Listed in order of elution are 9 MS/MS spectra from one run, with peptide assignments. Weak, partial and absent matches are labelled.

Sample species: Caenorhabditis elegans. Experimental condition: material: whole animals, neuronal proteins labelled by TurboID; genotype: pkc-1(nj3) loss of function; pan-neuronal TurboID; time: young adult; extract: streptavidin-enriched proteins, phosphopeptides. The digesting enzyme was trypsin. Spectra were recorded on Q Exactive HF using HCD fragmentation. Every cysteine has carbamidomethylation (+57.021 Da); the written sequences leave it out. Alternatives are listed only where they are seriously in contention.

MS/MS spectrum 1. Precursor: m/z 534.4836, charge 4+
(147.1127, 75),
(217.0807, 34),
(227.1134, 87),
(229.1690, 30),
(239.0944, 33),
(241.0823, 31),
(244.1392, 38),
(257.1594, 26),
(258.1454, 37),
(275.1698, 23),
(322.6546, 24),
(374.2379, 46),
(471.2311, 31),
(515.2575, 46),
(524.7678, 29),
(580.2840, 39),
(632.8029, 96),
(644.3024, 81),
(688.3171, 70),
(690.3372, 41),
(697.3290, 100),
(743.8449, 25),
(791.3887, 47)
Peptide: SRTS(ph)TEESEEKTSNDVQK
Conf.: 0.50
Other contenders: SRT(ph)STEESEEKTSNDVQK (0.30); SRTST(ph)EESEEKTSNDVQK (0.15)
Observed mass: 2133.905 Da
Interpreted peaks (top candidate):
- y1, 147.1127
- int(ES), 217.0807
- b2-NH3, 227.1134
- b2, 244.1392
- y2-H2O, 257.1594
- y2-NH3, 258.1454
- y2, 275.1698
- b6-H3PO4^2, 322.6546
- y3, 374.2379
- b5-H3PO4, 515.2575
- y9^2, 524.7678
- y10-H2O^2, 580.2840
- y11^2, 632.8029
- b6-H3PO4, 644.3024
- y12-H2O^2, 688.3171
- y6, 690.3372
- y12^2, 697.3290
- y7, 791.3887

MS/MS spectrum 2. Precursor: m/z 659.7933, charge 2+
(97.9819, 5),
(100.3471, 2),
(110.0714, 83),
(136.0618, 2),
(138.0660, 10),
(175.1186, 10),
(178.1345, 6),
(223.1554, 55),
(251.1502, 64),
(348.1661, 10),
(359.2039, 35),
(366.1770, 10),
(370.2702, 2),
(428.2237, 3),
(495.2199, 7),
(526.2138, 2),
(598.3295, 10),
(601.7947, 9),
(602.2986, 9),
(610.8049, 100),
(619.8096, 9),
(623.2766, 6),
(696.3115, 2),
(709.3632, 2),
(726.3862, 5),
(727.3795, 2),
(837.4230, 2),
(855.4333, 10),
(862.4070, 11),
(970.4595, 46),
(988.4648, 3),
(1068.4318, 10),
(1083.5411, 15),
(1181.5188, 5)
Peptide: HLDEQGLS(ph)PSR
Conf.: 0.99
Observed mass: 1317.572 Da
Interpreted peaks:
- H immonium, 110.0714
- y1, 175.1186
- a2, 223.1554
- b2, 251.1502
- b3-H2O, 348.1661
- y3, 359.2039
- b3, 366.1770
- y4-H3PO4, 428.2237
- b4, 495.2199
- y6-H3PO4, 598.3295
- p-H3PO4^2, 610.8049
- b5, 623.2766
- y6, 696.3115
- y7-H3PO4, 726.3862
- y8-H3PO4, 855.4333
- b8-H3PO4, 862.4070
- y9-H3PO4, 970.4595
- y9, 1068.4318
- y10-H3PO4, 1083.5411
- y10, 1181.5188

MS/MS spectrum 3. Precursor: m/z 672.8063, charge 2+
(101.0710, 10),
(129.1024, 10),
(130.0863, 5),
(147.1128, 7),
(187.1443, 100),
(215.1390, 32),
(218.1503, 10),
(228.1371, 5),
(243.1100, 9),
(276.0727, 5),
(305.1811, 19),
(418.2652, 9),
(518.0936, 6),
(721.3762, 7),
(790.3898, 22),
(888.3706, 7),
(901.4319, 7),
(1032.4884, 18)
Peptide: TLNQS(ph)STDLSAK
Conf.: 0.70
Other contenders: TLNQSS(ph)TDLSAK (0.20); TLNQSST(ph)DLSAK (0.10)
Observed mass: 1343.598 Da
Interpreted peaks (top candidate):
- Q immonium, 101.0710
- y1-H2O, 129.1024
- y1-NH3, 130.0863
- y1, 147.1128
- a2, 187.1443
- b2, 215.1390
- y2, 218.1503
- int(NQ), 243.1100
- y3, 305.1811
- y4, 418.2652
- y7, 721.3762
- y8-H3PO4, 790.3898
- y8, 888.3706
- y10-H3PO4, 1032.4884

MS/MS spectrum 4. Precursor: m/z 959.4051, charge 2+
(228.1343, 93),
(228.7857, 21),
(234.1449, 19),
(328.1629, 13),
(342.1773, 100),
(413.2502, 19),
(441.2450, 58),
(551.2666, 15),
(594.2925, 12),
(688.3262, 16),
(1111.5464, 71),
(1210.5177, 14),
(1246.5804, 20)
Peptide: LNNVST(ph)PS(ph)GSLHTSESK
Conf.: 0.35
Other contenders: LNNVST(ph)PSGS(ph)LHTSESK (0.30); LNNVS(ph)TPS(ph)GSLHTSESK (0.10); LNNVS(ph)TPSGS(ph)LHTSESK (0.10)
Observed mass: 1916.796 Da
Interpreted peaks (top candidate):
- b2, 228.1343
- y2, 234.1449
- int(NNV), 328.1629
- b3, 342.1773
- a4, 413.2502
- b4, 441.2450
- y5, 551.2666
- y6, 688.3262
- y11-H3PO4, 1111.5464

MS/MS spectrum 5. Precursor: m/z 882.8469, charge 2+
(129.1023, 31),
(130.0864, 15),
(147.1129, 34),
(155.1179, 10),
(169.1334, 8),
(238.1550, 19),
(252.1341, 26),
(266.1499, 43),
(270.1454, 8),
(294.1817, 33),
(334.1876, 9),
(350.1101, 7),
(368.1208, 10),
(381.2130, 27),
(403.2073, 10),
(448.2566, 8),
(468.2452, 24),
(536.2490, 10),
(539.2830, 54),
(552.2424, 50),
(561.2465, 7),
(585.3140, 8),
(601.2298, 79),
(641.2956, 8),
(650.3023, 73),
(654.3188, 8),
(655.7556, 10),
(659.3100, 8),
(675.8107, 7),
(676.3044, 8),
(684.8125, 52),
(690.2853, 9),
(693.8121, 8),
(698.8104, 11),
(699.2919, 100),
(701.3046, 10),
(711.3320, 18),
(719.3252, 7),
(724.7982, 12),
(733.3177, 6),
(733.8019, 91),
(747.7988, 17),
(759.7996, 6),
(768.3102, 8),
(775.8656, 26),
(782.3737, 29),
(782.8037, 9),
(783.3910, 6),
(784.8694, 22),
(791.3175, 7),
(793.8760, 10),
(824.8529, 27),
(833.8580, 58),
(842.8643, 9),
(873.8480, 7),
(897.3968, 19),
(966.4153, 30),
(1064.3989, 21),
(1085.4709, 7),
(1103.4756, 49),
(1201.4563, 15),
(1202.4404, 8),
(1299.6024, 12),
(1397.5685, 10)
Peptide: ISS(ph)PVHS(ph)DAGDASSFK
Conf.: 0.98
Observed mass: 1763.679 Da
Interpreted peaks:
- y1-H2O, 129.1023
- y1-NH3, 130.0864
- y1, 147.1129
- b3-H3PO4, 270.1454
- y2, 294.1817
- int(PVH), 334.1876
- b3-H2O, 350.1101
- b3, 368.1208
- y3, 381.2130
- y4, 468.2452
- y5, 539.2830
- y11-H3PO4^2, 552.2424
- y11^2, 601.2298
- y13-H3PO4^2, 650.3023
- y6, 654.3188
- y13-H2O^2, 690.2853
- y13^2, 699.2919
- b6, 701.3046
- y7, 711.3320
- y14-H3PO4^2, 733.8019
- y8, 782.3737
- p-H3PO4^2, 833.8580
- p-H2O^2, 873.8480
- y9, 897.3968
- y10-H3PO4, 966.4153
- y10, 1064.3989
- y11-H3PO4, 1103.4756
- y11, 1201.4563
- y13-H3PO4, 1299.6024
- y13, 1397.5685

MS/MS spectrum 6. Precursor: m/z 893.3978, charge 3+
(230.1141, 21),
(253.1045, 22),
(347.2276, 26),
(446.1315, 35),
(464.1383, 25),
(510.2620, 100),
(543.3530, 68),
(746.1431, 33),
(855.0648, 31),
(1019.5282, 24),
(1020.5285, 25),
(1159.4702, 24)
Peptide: TQQSDKDASVSETTT(ph)PPTT(ph)PVTVK
Conf.: 0.10
Other contenders: TQQSDKDAS(ph)VSETTTPPTT(ph)PVTVK (0.10); TQQS(ph)DKDASVSETTTPPTT(ph)PVTVK (0.10); TQQSDKDASVS(ph)ETTTPPTT(ph)PVTVK (0.05)
Observed mass: 2677.172 Da
Interpreted peaks (top candidate):
- b2, 230.1141
- y3, 347.2276
- y9^2, 510.2620
- y5, 543.3530
- y9, 1019.5282
- y9 isotope, 1020.5285

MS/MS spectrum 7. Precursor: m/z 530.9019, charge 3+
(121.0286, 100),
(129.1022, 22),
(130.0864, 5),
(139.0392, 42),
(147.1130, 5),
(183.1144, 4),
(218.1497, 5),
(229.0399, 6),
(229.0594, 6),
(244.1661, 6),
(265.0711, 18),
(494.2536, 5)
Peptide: INSGGM(ox)S(ph)PEKEFAK
Conf.: 0.70
Other contenders: INS(ph)GGM(ox)SPEKEFAK (0.20)
Observed mass: 1589.684 Da
Interpreted peaks (top candidate):
- y1-H2O, 129.1022
- y1-NH3, 130.0864
- y1, 147.1130
- y3^2, 183.1144
- y2, 218.1497
- y4, 494.2536

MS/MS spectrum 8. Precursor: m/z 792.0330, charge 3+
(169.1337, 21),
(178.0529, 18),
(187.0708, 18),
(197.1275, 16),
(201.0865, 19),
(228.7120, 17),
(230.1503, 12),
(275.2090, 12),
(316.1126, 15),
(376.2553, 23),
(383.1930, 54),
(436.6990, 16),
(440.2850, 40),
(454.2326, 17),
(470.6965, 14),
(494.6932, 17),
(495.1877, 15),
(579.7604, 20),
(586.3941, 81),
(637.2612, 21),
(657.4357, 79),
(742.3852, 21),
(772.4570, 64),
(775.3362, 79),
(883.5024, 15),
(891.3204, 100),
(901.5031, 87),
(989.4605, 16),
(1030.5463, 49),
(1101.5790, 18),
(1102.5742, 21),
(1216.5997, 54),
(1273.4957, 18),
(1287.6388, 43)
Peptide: VS(ph)SAHEEAPVADAEEDAPLTKK
Conf.: 0.60
Other contenders: VSS(ph)AHEEAPVADAEEDAPLTKK (0.40)
Observed mass: 2373.077 Da
Interpreted peaks (top candidate):
- int(PV-CO), 169.1337
- int(AD), 187.0708
- int(PV), 197.1275
- int(EA), 201.0865
- int(TK), 230.1503
- y2, 275.2090
- int(DAE), 316.1126
- y3, 376.2553
- int(PVAD), 383.1930
- int(PLTK), 440.2850
- int(PVADA), 454.2326
- b9^2, 494.6932
- y5, 586.3941
- b12^2, 637.2612
- y6, 657.4357
- y14^2, 742.3852
- y7, 772.4570
- y8-H2O, 883.5024
- b8, 891.3204
- y8, 901.5031
- b10-H3PO4, 989.4605
- y9, 1030.5463
- y10, 1101.5790
- y10 isotope, 1102.5742
- y11, 1216.5997
- b12, 1273.4957
- y12, 1287.6388

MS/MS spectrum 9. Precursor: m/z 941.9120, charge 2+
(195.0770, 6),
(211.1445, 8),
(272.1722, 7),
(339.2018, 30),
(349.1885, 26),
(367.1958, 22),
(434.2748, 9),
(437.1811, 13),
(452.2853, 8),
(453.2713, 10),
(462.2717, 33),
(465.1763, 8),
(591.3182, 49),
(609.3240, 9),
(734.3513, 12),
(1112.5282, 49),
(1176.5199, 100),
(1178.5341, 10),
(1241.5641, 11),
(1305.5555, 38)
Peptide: SS(ph)PLLEPSEEPVM(ox)ESR
Conf.: 0.65
Other contenders: S(ph)SPLLEPSEEPVM(ox)ESR (0.25)
Observed mass: 1881.809 Da
Interpreted peaks (top candidate):
- int(PL), 211.1445
- b4-H3PO4, 367.1958
- a4, 437.1811
- int(PLLE), 453.2713
- b4, 465.1763
- b6-H3PO4, 609.3240
- y6, 734.3513
- y10-CH4SO, 1112.5282
- y10, 1176.5199
- y11-CH4SO, 1241.5641
- y11, 1305.5555